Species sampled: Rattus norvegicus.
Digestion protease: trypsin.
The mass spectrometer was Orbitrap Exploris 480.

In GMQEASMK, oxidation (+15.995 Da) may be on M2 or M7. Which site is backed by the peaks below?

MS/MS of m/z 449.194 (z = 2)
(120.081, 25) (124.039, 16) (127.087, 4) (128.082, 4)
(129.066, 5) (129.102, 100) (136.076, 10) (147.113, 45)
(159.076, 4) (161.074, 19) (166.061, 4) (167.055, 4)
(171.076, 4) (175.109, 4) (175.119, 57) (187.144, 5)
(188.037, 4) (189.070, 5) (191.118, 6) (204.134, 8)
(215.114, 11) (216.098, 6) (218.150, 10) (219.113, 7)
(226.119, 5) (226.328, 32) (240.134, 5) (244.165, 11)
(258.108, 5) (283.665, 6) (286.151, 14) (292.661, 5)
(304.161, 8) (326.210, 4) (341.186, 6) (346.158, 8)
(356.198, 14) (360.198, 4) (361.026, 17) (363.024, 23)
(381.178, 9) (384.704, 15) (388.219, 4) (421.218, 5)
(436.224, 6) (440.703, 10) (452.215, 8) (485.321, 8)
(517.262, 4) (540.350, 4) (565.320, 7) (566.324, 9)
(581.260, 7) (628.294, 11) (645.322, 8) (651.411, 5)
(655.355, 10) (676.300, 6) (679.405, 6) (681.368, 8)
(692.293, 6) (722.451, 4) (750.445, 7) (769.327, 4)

The site that agrees with y3 at 381.178, y4 at 452.215 and y5 at 581.260 is M7 and not M2. M7 bears the modification, and the peptide is GMQEASM(ox)K.

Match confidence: confident, 99%
Matched peaks: {"147.113": "y1 +K", "381.178": "y3 +SM(ox)", "452.215": "y4 +A", "581.260": "y5 +E", "189.070": "b2 +GM", "129.102": "y1-H2O", "388.219": "y4-CH4SO", "517.262": "y5-CH4SO", "645.322": "y6-CH4SO", "692.293": "y6-NH3", "346.158": "y6-H2O++", "161.074": "a2"}